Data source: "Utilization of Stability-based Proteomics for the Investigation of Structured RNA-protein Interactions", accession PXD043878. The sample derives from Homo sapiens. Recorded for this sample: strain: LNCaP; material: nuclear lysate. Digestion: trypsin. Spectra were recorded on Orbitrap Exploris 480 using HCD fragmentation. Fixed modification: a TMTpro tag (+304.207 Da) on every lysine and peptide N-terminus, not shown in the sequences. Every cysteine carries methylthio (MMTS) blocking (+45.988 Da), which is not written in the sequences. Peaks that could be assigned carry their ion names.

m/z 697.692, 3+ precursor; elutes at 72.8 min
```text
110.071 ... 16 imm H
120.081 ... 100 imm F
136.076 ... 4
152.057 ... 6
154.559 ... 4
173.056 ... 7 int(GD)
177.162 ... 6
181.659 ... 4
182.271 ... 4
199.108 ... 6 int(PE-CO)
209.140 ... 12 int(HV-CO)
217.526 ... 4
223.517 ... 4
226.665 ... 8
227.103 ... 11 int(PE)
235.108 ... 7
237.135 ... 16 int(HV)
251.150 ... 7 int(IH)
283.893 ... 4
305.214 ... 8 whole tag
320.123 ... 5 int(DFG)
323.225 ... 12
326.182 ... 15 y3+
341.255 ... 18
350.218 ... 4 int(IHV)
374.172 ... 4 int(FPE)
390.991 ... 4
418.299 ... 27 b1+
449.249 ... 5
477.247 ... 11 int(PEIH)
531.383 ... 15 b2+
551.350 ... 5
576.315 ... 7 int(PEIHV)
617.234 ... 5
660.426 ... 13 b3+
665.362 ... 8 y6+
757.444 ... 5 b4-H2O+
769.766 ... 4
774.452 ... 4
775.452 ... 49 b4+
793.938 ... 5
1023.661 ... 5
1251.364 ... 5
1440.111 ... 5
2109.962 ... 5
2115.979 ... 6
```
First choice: LLEDFGDGGAFPEIHVA
Estimated probability: 90%
Modified residues: only the fixed ones
Theoretical neutral mass: 2090.0645 Da
Bond coverage: 6 of 16
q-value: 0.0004
From protein: SNW domain-containing protein 1 (SNW1, Q13573)
Position in protein: 54-70
Organism: Homo sapiens
Measured neutral mass: 2090.054 Da
Order not shown by the fragments: F5-F11, P12-I14, H15-A17